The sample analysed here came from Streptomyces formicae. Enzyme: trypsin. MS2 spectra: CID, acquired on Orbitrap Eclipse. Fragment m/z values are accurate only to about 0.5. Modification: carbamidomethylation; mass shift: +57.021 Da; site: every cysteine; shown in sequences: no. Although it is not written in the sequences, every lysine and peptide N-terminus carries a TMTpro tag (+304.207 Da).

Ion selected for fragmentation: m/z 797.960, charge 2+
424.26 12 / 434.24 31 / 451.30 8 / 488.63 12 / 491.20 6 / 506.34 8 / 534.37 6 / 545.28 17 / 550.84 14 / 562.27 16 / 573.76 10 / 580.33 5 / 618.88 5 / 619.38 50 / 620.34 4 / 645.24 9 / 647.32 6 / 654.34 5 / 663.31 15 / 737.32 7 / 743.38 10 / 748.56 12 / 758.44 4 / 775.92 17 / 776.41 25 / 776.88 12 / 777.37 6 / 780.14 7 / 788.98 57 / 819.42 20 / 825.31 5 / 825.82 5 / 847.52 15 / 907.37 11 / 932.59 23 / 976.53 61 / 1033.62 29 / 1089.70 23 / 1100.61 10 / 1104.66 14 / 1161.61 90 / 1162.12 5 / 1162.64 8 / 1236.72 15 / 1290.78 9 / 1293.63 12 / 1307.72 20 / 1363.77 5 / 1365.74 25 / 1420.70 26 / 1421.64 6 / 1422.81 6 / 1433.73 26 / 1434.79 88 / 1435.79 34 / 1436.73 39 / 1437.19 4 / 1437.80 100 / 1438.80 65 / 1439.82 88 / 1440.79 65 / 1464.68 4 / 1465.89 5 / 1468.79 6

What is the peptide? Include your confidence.
EGATLAELFALR (high, 99%)

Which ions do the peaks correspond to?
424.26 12 none / 434.24 31 b1 / 451.30 8 none / 488.63 12 none / 491.20 6 b2 / 506.34 8 y4 / 534.37 6 a3 / 545.28 17 b3-NH3 / 550.84 14 none / 562.27 16 b3 / 573.76 10 none / 580.33 5 none / 618.88 5 none / 619.38 50 y5 / 620.34 4 y5 iso1 / 645.24 9 b4-H2O / 647.32 6 none / 654.34 5 none / 663.31 15 b4 / 737.32 7 none / 743.38 10 none / 748.56 12 y6 or a5 / 758.44 4 b5-H2O / 775.92 17 none / 776.41 25 b5 / 776.88 12 none / 777.37 6 none / 780.14 7 none / 788.98 57 prec-H2O++ / 819.42 20 y7 / 825.31 5 none / 825.82 5 none / 847.52 15 b6 / 907.37 11 none / 932.59 23 y8 / 976.53 61 b7 / 1033.62 29 y9 / 1089.70 23 b8 / 1100.61 10 none / 1104.66 14 y10 / 1161.61 90 y11 / 1162.12 5 none / 1162.64 8 none / 1236.72 15 b9 / 1290.78 9 none / 1293.63 12 none / 1307.72 20 b10 / 1363.77 5 none / 1365.74 25 none / 1420.70 26 b11 / 1421.64 6 b11 iso1 / 1422.81 6 none / 1433.73 26 none / 1434.79 88 none / 1435.79 34 none / 1436.73 39 none / 1437.19 4 none / 1437.80 100 none / 1438.80 65 none / 1439.82 88 none / 1440.79 65 none / 1464.68 4 none / 1465.89 5 none / 1468.79 6 none

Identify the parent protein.
Putative ATPase (KY5_1602, A0A291Q4D4), residues 344 to 355.

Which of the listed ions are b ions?
b1, b2, b3, b4, b5, b6, b7, b8, b9, b10 and b11.

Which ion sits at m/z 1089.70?
The ion at m/z 1089.70 is b8, corresponding to the first 8 residues (EGATLAEL), charge 1+.